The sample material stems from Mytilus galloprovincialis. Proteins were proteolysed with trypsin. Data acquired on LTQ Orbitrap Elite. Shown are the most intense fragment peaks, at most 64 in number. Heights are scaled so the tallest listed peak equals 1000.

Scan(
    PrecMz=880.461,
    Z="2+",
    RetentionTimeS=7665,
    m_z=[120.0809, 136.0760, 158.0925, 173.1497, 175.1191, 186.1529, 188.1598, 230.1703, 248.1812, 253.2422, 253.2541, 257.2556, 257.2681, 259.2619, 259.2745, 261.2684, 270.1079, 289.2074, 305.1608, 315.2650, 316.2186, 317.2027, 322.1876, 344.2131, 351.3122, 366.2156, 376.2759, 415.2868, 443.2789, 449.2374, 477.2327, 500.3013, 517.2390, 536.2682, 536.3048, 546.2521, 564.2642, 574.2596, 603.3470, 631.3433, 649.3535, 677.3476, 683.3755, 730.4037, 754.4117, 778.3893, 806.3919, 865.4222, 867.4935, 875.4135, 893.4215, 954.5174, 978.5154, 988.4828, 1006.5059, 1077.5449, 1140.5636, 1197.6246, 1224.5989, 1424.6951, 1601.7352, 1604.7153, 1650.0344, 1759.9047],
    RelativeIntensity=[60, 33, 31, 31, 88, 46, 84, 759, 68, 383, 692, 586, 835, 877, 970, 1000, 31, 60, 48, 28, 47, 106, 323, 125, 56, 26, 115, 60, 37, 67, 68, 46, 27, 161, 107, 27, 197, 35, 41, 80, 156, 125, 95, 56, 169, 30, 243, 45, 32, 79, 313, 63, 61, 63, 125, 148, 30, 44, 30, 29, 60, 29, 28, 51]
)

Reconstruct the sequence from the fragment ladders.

Since the precursor at m/z 880.461 has charge 2+, its neutral mass is 1758.907 Da.

The y ladder begins at 19.018 (water plus a proton) and is read from the C-terminus:
y1 376.2759: +357.2581 = K(+229.16)
y2 536.3048: +160.0289 = C(+57.02)
y3 683.3755: +147.0707 = F
y4 754.4117: +71.0362 = A
y5 867.4935: +113.0818 = L/I
y6 954.5174: +87.0239 = S
From the last y ion up to MH+: 805.40 = unidentified residues

Here is the b series, read from the N-terminus and starting from a proton (1.007):
b1 317.2027: +316.1954 = S with the terminal +229.16
b2 477.2327: +160.0300 = C(+57.02)
b3 564.2642: +87.0315 = S
b4 677.3476: +113.0834 = L/I
b5 806.3919: +129.0443 = E
b6 893.4215: +87.0296 = S
b7 1006.5059: +113.0844 = L/I
b8 1077.5449: +71.0390 = A
From: last b ion; to: whole peptide (MH+ - H2O); difference: 664.36 = unidentified residues

For the matched peptide, [TMT6plex]-SC[Carbamidomethyl]SIESLAFC[Carbamidomethyl]K[TMT6plex], the calculated mass is 1758.905 Da. The mass differences alone cannot distinguish L from I.

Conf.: 99%
Fragment matches:
120.0809	F immonium
230.1703	intact tag
289.2074	a1
317.2027	b1
376.2759	y1
449.2374	a2
477.2327	b2
536.2682	a3
536.3048	y2
546.2521	b3-H2O
564.2642	b3
649.3535	a4
677.3476	b4
683.3755	y3
754.4117	y4
806.3919	b5
865.4222	a6
867.4935	y5
875.4135	b6-H2O
893.4215	b6
954.5174	y6
978.5154	a7
1006.5059	b7
1077.5449	b8
1759.9047	parent